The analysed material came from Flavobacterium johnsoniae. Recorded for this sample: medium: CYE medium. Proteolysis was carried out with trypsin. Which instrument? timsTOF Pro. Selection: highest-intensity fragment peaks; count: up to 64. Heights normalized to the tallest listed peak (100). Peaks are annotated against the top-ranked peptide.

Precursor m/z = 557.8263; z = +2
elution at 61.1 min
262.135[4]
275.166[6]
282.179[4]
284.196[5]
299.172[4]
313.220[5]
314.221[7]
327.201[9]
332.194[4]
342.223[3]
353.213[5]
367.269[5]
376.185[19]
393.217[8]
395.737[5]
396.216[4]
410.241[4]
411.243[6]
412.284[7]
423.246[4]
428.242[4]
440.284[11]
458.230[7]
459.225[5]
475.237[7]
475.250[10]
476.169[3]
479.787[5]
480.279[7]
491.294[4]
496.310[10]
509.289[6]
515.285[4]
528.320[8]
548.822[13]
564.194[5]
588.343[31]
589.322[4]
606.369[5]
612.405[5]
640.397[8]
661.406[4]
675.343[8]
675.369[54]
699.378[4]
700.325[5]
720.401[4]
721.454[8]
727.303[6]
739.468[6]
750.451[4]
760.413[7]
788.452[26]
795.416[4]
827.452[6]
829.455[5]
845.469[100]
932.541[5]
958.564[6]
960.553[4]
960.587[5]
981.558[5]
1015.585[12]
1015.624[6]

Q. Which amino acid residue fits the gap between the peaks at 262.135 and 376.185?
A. Spacing 114.050 -> asparagine (N), residue mass 114.043.

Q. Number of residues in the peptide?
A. It has 11 residues.

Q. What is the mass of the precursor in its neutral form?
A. Subtract 1.00728 from the m/z and multiply the result by 2: 1113.638 Da.

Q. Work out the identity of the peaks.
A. 262.135: y(2); 376.185: y(3); 475.250: y(4); 588.343: y(5); 675.369: y(6); 788.452: y(7); 845.469: y(8); 423.246: y(8) 2+; 958.564: y(9); 479.787: y(9) 2+; 1015.585: y(10); 327.201: b(4); 440.284: b(5); 640.397: b(7); 739.468: b(8); 458.230: y(4)-NH3; 827.452: y(8)-H2O; 721.454: b(8)-H2O; 612.405: a(7); 548.822: precursor-H2O 2+; 284.196: int(LGL)

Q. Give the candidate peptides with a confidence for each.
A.
* VGLGLSIVNDK (confident, 99%)

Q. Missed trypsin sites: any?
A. There are none.